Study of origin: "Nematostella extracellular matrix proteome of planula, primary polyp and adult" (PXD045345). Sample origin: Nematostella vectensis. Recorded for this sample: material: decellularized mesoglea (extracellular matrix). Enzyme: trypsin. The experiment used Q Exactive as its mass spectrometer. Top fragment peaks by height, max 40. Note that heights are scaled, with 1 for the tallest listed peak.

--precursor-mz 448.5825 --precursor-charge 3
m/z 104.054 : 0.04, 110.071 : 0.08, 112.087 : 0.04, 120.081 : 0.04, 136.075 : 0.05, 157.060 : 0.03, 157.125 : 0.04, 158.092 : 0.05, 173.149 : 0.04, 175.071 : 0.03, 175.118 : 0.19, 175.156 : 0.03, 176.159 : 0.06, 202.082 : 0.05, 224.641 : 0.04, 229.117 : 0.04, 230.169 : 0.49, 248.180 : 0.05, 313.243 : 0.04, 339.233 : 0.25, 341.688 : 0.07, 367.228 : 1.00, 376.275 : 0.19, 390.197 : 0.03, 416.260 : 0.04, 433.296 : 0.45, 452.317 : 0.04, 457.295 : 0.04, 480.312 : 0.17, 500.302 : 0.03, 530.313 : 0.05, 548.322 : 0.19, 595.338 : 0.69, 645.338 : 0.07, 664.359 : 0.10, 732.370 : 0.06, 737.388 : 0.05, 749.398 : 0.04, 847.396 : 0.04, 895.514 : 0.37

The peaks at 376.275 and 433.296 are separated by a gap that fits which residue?
The difference is 57.021, which corresponds to glycine (G), residue mass 57.021.

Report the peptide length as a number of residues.
Residues: 8.

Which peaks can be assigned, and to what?
376.275 (y1 +K(+229.16)), 433.296 (y2 +G), 548.322 (y3 +D), 749.398 (y5 +SN), 367.228 (b1 +(+229.16)-H), 480.312 (b2 +I), 595.338 (b3 +D), 341.688 (b4^2 +S), 530.313 (y3-H2O), 645.338 (y4-NH3), 732.370 (y5-NH3), 847.396 (y6-NH3), 664.359 (b4-H2O), 390.197 (b5-NH3^2), 339.233 (a1), 452.317 (a2), 202.082 (int SN), 229.117 (int ID), 110.071 (imm. H), 230.169 (whole tag)

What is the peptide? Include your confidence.
(+229.16)-HIDSNDGK(+229.16), probability 0.99